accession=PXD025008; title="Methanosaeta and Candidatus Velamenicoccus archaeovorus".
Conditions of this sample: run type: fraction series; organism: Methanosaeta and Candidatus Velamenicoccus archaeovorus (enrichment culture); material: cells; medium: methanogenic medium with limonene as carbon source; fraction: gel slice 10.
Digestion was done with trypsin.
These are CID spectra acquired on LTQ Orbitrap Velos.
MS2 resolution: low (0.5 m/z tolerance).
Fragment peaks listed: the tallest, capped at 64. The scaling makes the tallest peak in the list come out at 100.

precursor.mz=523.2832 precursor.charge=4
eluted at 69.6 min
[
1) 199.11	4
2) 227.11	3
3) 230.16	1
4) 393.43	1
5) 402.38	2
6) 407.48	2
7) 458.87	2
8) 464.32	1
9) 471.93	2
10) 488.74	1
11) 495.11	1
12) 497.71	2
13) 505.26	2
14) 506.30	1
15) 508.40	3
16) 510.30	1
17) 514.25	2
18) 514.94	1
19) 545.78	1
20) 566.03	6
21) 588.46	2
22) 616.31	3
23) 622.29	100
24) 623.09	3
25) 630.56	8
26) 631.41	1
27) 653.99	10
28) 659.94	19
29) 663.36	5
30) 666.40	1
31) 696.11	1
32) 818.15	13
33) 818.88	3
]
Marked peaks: 508.40 -> y9^2+ | 566.03 -> y10^2+ +D | 630.56 -> y11^2+ +E | 818.15 -> y14^2+ +PFM | 622.29 -> y16^3+ +TK | 659.94 -> y17^3+ +L | 227.11 -> b2 +LL | 653.99 -> y17-18^3+ | 199.11 -> a2
Best candidate: LLTKPFMEDVIHGVFSTR (secure, 99%)
Modified residues: none
Calculated monoisotopic mass: 2089.1030 Da
Error: +0.3 ppm
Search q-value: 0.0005
Measured neutral mass: 2089.104 Da